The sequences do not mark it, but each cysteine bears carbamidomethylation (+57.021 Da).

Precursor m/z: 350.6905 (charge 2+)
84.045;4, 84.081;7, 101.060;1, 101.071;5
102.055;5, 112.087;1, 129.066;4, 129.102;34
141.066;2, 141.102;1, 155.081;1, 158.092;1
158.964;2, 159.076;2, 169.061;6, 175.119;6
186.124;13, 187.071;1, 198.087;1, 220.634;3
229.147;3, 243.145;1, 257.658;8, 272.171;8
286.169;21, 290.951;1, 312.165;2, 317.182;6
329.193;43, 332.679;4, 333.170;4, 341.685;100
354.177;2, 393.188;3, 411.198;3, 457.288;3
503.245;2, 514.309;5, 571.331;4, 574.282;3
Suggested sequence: EGGKGPR
Match confidence: very high, 99%
Other possibilities: none close
PTMs: none; Chemical formula: C28H49N11O10; Theoretical neutral mass: 699.3664 Da; Intensity explained: 78%
Explained peaks:
- 84.045: imm E-H2O
- 84.081: imm K-NH3
- 102.055: a1
- 112.087: imm R-NH3
- 155.081: int. GP
- 158.092: y1-NH3
- 159.076: a2
- 169.061: b2-H2O
- 175.119: y1
- 186.124: int. GK
- 187.071: b2
- 220.634: y4-NH3 2+
- 229.147: y4 2+
- 243.145: int. GGK
- 257.658: y5 2+
- 272.171: y2
- 286.169: y6 2+
- 312.165: y3-NH3
- 329.193: y3
- 341.685: prec-H2O 2+
- 354.177: b4-H2O
- 411.198: b5-H2O
- 457.288: y4
- 514.309: y5
- 571.331: y6

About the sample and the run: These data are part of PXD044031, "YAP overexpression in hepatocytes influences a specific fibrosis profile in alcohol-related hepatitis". Organism of origin: Homo sapiens. Experimental condition: material: liver tissue; extract: insoluble fraction (RIPA pellet re-extraction). Digestion: trypsin. Instrument: Q Exactive Plus (fragmentation by HCD).